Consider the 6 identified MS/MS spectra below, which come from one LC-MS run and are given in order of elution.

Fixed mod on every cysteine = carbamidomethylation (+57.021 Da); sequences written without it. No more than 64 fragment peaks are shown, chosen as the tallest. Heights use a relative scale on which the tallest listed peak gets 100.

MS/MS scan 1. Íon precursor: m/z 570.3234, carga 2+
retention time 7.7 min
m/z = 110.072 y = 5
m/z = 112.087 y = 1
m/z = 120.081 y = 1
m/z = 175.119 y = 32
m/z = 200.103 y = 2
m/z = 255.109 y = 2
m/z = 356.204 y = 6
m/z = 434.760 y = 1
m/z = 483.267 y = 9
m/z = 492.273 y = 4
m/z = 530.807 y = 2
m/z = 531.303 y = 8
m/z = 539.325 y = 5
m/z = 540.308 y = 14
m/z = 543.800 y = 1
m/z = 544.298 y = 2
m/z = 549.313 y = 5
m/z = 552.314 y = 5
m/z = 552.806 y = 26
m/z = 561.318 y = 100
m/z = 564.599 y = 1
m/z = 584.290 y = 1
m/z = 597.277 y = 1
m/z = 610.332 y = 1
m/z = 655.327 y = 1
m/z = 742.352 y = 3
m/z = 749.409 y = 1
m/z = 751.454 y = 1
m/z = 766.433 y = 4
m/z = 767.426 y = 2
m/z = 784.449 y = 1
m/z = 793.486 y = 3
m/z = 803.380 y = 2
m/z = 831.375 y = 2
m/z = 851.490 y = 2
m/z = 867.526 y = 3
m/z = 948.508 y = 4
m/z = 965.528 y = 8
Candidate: AQRPALRGDR (confidence 0.90)
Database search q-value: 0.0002; Measured neutral mass: 1138.632 Da
Peak labels:
175.119 y1
784.449 y7
200.103 b2
356.204 b3
793.486 b7
965.528 b9
483.267 b9 2+
766.433 y7-H2O
948.508 b9-NH3
561.318 precursor-H2O 2+
610.332 internal PALRGD
112.087 Imm-R-NH3
Likely interfering peptide: GRGNPDSFHSASHGAGR/3 at m/z 570.60, with y6 584.290, b6 597.277, y7 655.327, b8 831.375

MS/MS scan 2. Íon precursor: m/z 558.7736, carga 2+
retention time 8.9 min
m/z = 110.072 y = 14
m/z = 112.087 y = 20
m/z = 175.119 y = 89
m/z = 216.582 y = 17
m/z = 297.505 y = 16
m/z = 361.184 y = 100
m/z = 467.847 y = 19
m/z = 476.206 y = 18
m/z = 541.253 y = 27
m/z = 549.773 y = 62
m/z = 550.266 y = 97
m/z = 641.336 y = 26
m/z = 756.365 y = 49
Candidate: QAGRLDDGER (confidence 0.90)
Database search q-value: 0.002; Measured neutral mass: 1115.533 Da
Peak labels:
175.119 y1
361.184 y3
476.206 y4
641.336 b6
756.365 b7
549.773 precursor-H2O 2+
550.266 precursor-NH3 2+
112.087 Imm-R-NH3

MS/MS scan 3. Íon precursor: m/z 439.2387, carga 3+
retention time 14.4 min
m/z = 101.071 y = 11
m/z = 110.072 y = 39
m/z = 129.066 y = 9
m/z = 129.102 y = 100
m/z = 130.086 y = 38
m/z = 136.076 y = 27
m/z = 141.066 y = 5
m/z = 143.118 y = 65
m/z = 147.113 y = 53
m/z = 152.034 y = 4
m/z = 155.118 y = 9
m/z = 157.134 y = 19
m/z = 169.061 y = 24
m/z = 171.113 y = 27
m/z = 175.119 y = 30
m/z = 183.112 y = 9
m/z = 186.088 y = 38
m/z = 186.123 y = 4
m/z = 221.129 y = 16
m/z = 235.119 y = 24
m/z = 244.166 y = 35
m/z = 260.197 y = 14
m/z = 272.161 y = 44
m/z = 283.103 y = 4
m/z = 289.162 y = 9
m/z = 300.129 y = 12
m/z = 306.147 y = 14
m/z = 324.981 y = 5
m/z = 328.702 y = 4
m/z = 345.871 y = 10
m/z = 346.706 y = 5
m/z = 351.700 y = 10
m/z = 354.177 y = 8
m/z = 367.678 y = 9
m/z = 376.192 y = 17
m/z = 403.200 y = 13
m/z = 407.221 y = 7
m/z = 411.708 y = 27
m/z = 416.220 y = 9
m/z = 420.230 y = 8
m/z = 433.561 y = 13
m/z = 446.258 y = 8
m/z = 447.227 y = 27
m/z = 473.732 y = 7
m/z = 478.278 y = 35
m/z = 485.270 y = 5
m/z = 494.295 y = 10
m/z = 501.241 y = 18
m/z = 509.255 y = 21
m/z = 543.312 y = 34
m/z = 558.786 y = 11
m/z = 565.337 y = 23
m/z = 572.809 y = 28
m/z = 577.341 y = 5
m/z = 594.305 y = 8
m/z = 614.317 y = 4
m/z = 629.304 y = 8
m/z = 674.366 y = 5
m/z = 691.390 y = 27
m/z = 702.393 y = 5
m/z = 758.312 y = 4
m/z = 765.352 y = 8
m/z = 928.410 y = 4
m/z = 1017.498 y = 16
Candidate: KAVADEHAAYIK (confidence 0.99)
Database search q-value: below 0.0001; Measured neutral mass: 1314.694 Da
Peak labels:
147.113 y1
260.197 y2
494.295 y4
565.337 y5
702.393 y6
351.700 y6 2+
416.220 y7 2+
473.732 y8 2+
1017.498 y9
509.255 y9 2+
558.786 y10 2+
594.305 y11 2+
485.270 b5
614.317 b6
376.192 b7 2+
411.708 b8 2+
447.227 b9 2+
129.102 y1-H2O
130.086 y1-NH3
407.221 y7-H2O 2+
183.112 b2-NH3
367.678 b7-NH3 2+
403.200 b8-NH3 2+
433.561 precursor-NH3 3+
306.147 internal AAY
110.072 Imm-H
136.076 Imm-Y

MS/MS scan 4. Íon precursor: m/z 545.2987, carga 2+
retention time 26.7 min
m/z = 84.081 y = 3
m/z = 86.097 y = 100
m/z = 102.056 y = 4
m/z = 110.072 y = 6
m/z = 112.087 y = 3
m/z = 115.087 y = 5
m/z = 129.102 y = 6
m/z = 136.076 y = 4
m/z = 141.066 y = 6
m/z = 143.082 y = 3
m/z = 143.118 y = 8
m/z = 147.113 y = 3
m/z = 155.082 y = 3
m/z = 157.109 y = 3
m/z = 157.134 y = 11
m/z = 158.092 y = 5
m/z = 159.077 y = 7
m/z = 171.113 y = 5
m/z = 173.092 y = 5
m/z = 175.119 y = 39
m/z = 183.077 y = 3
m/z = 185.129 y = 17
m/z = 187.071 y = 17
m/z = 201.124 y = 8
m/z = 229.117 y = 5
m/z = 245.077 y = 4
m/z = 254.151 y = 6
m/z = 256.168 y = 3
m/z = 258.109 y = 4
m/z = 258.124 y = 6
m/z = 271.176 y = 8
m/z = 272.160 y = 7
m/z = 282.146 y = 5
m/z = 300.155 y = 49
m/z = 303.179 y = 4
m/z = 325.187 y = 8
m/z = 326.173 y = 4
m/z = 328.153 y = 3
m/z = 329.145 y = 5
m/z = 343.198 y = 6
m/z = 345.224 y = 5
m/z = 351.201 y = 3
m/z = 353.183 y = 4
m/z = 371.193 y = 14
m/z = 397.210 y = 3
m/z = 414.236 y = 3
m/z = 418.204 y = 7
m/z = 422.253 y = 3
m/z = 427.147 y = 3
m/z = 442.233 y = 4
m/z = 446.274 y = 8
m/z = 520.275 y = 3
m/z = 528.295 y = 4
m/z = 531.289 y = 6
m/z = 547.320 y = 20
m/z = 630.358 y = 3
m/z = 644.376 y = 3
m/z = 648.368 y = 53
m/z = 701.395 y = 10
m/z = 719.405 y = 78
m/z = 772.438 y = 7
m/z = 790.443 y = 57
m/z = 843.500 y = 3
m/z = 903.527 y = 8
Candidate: ADLAATTTAVR (confidence 0.99)
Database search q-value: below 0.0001; Measured neutral mass: 1088.583 Da
Peak labels:
175.119 y1
345.224 y3
446.274 y4
547.320 y5
648.368 y6
719.405 y7
790.443 y8
903.527 y9
187.071 b2
300.155 b3
371.193 b4
442.233 b5
157.109 y1-H2O
158.092 y1-NH3
630.358 y6-H2O
701.395 y7-H2O
351.201 y7-H2O 2+
772.438 y8-H2O
282.146 b3-H2O
353.183 b4-H2O
159.077 a2
272.160 a3
343.198 a4
414.236 a5
115.087 internal AA-CO
143.082 internal AA
143.118 internal AV-CO
155.082 internal AT-H2O
157.134 internal LA-CO
171.113 internal AV
173.092 internal AT
185.129 internal LA
201.124 internal DL-CO
229.117 internal DL
256.168 internal LAA
86.097 Imm-L/I
112.087 Imm-R-NH3

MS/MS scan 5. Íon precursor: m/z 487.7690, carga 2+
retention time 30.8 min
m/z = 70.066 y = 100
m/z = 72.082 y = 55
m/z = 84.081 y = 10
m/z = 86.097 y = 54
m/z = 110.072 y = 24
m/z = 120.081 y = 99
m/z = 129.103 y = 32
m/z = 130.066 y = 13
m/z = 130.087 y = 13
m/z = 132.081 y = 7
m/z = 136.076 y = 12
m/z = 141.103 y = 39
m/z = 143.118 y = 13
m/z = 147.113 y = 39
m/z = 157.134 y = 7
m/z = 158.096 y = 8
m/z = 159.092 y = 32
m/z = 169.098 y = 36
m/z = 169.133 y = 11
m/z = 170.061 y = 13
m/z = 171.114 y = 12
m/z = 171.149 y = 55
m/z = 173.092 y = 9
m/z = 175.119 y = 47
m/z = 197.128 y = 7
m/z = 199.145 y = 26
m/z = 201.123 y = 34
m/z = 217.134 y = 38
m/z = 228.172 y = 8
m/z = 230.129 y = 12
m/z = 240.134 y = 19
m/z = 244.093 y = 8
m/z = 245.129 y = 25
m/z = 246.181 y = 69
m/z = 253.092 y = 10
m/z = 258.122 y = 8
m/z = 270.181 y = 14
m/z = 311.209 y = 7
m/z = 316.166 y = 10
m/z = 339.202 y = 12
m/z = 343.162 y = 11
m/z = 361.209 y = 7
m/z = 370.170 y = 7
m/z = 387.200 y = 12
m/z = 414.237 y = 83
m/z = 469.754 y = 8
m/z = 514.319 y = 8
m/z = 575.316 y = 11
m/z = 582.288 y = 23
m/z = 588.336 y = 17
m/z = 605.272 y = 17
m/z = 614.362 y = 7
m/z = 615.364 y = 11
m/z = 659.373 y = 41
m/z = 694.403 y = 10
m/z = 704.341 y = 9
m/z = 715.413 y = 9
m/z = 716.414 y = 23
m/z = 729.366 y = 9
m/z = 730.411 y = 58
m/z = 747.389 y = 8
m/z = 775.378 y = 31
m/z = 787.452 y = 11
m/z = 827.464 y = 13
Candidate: FPAAVQDVK (confidence 0.99)
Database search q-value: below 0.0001; Measured neutral mass: 973.523 Da
Peak labels:
147.113 y1
246.181 y2
361.209 y3
588.336 y5
659.373 y6
730.411 y7
827.464 y8
414.237 y8 2+
245.129 b2
316.166 b3
387.200 b4
129.103 y1-H2O
130.087 y1-NH3
228.172 y2-H2O
217.134 a2
141.103 internal PA-CO
143.118 internal AV-CO
169.098 internal PA
171.114 internal AV
240.134 internal PAA
244.093 internal QD
339.202 internal PAAV
343.162 internal VQD
582.288 internal PAAVQD
70.066 Imm-P
72.082 Imm-V
84.081 Imm-K-NH3
120.081 Imm-F

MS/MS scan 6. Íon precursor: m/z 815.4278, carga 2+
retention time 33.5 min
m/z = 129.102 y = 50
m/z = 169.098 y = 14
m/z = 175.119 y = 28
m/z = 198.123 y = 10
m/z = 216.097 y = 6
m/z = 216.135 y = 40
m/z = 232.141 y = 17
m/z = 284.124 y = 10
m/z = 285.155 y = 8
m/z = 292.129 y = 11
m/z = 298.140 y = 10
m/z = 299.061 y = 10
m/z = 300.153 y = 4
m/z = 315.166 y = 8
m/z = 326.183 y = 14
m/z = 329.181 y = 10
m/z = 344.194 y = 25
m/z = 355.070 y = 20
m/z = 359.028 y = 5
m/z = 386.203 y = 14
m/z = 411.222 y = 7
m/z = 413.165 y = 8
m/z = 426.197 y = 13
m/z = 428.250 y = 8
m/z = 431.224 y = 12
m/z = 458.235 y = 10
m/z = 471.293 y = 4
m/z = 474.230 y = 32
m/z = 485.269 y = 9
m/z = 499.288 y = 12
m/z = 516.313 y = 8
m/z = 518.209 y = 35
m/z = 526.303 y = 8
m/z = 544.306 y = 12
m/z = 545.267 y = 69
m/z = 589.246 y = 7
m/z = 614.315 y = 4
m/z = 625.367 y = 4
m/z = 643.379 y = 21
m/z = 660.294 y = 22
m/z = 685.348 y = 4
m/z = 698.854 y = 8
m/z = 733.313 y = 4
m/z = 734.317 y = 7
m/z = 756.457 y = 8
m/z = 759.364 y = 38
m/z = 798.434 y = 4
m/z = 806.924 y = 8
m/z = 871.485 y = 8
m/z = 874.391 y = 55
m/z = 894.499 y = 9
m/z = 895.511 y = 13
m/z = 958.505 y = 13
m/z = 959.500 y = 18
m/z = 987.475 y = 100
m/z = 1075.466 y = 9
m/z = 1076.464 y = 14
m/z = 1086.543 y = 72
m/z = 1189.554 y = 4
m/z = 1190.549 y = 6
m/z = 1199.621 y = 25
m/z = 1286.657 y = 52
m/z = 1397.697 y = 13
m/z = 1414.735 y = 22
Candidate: SKQSLVLDVDSPEGR (confidence 0.99)
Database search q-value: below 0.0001; Measured neutral mass: 1628.841 Da
Peak labels:
175.119 y1
232.141 y2
458.235 y4
545.267 y5
660.294 y6
759.364 y7
874.391 y8
987.475 y9
1086.543 y10
1199.621 y11
1286.657 y12
1414.735 y13
216.135 b2
344.194 b3
431.224 b4
544.306 b5
643.379 b6
756.457 b7
871.485 b8
1397.697 y13-NH3
698.854 y13-H2O 2+
198.123 b2-H2O
326.183 b3-H2O
526.303 b5-H2O
625.367 b6-H2O
516.313 a5
806.924 precursor-NH3 2+
216.097 internal QS
284.124 internal PEG
329.181 internal QSL
428.250 internal QSLV
Likely interfering peptide: AYGM(+15.99)LGADVSGDPSDR/2 at m/z 813.86, with b3 292.129, y4 474.230, y7 733.313, y11 1075.466

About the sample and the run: The sample material stems from Frankia alni ACN14a. Sample details: strain: ACN14a. Enzyme: trypsin. The instrument was Q Exactive.